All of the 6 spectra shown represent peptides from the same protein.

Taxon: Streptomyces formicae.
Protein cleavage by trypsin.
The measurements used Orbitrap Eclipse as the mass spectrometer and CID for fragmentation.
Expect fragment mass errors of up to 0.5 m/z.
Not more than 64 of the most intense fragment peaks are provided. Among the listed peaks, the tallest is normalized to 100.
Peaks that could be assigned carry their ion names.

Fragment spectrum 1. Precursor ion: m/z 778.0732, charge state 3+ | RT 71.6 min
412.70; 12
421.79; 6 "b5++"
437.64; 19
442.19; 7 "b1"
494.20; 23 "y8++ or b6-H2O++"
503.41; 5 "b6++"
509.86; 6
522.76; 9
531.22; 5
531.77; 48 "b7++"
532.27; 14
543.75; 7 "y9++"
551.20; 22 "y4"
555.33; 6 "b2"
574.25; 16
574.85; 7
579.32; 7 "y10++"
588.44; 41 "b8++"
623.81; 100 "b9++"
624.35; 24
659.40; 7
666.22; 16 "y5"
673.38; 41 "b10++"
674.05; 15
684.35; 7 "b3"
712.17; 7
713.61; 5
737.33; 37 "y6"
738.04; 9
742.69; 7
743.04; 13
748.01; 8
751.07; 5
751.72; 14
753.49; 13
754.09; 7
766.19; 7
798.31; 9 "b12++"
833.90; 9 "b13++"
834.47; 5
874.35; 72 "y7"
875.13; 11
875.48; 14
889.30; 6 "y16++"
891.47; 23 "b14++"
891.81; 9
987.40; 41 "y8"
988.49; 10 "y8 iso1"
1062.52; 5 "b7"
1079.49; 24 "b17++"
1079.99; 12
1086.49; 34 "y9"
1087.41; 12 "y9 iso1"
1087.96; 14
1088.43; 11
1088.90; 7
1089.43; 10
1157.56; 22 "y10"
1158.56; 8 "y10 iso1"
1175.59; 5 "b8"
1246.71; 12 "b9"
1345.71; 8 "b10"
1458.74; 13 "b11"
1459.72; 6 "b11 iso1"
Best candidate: [TMTpro]-HIEGTYGIAVLHADFNDR (confident, 99%)

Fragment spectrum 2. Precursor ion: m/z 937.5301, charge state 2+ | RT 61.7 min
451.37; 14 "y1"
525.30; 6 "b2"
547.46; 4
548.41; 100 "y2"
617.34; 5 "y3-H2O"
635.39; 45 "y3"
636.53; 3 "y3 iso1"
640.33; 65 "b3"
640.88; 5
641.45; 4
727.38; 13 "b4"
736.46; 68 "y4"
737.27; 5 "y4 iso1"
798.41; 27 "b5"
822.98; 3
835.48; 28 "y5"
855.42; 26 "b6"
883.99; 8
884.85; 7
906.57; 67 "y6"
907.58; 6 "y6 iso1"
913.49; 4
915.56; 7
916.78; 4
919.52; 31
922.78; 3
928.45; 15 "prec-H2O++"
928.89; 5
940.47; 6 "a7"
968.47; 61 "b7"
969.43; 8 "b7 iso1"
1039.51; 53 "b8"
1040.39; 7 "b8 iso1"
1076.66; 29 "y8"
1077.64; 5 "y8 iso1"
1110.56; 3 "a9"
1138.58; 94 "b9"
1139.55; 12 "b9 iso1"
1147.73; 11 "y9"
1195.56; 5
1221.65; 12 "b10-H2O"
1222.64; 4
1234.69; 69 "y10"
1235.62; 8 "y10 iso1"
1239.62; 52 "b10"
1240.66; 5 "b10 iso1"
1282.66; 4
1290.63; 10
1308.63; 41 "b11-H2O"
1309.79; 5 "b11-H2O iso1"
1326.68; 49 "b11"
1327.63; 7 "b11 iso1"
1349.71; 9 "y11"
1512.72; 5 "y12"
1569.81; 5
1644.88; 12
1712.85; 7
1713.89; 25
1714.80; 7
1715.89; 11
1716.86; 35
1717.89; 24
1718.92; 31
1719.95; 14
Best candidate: [TMTpro]-GYDSAGIAVTSPK[TMTpro] (confident, 99%)

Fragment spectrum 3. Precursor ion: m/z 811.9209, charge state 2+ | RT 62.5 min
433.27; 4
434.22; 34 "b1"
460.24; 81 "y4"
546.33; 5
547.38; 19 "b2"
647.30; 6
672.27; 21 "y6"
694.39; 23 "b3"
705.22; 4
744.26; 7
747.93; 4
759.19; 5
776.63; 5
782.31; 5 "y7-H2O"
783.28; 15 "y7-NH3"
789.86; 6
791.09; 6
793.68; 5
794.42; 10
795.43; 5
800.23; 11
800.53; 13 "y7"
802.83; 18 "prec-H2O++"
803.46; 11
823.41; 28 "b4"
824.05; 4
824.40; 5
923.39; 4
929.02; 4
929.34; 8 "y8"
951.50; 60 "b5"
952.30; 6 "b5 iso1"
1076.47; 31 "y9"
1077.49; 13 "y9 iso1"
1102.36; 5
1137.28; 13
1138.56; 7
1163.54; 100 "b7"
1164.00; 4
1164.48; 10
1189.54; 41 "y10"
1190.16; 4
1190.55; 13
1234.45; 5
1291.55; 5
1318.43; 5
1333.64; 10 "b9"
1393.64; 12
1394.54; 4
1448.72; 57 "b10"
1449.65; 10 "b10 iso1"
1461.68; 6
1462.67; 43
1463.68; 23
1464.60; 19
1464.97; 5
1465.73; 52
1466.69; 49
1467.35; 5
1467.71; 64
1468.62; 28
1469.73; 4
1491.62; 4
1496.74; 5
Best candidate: [TMTpro]-EIFEQPDAVDR (confident, 99%)

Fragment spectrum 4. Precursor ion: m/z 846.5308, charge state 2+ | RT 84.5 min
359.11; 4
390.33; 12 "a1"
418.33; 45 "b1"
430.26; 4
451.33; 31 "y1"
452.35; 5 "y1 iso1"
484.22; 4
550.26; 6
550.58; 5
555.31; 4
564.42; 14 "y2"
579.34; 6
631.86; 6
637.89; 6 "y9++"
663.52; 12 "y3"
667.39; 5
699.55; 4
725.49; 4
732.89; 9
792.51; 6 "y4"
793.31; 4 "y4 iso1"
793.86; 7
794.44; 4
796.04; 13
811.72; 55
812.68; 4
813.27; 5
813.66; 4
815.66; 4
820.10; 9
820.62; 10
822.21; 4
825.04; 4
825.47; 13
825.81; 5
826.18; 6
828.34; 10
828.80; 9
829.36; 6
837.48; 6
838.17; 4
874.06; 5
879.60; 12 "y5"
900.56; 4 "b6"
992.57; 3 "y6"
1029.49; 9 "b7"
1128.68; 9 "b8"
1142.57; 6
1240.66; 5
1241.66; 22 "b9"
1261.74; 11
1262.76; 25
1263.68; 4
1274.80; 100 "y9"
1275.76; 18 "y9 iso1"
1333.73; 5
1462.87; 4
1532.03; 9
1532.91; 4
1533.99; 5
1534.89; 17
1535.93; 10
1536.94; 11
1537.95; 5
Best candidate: [TMTpro]-LPGQISEVLK[TMTpro] (confident, 99%)

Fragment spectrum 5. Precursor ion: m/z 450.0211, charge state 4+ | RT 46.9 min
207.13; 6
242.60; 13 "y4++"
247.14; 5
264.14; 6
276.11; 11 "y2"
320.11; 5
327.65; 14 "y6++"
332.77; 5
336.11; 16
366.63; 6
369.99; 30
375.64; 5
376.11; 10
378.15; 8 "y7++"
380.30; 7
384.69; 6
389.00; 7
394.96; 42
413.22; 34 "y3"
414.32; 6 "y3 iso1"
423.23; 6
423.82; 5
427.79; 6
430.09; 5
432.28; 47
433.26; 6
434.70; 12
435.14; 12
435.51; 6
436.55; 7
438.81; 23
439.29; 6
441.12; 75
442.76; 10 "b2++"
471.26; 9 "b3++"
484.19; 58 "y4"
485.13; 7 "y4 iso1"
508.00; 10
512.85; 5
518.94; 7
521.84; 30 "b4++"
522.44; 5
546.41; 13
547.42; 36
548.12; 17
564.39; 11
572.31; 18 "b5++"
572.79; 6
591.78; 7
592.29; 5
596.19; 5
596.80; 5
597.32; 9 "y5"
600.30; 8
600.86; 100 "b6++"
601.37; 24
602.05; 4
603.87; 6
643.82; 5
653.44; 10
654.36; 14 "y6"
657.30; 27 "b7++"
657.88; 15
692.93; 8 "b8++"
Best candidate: [TMTpro]-FK[TMTpro]GTTGIAHTR (confident, 99%)

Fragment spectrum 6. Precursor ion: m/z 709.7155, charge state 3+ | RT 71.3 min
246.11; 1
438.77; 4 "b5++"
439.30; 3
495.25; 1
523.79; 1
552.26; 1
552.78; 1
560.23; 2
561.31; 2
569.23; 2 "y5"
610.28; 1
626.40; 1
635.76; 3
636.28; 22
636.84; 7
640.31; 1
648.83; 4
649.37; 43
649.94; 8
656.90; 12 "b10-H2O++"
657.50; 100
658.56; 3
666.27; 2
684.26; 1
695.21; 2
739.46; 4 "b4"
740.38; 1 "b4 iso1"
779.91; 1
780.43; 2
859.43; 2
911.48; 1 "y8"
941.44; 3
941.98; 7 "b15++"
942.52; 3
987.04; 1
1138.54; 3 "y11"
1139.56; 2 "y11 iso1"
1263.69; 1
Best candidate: [TMTpro]-FSTVHLGGLNLDAHDAR (confident, 99%)

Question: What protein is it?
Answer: Glutamine--fructose-6-phosphate aminotransferase [isomerizing] (glmS, A0A291Q8U9).

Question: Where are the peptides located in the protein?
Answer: GYDSAGIAVTSPK (28-40), FKGTTGIAHTR (64-74), HIEGTYGIAVLHADFNDR (152-169), EIFEQPDAVDR (256-266), FSTVHLGGLNLDAHDAR (276-292), LPGQISEVLK (441-450).

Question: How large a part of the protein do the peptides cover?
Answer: 80/605 residues (13%).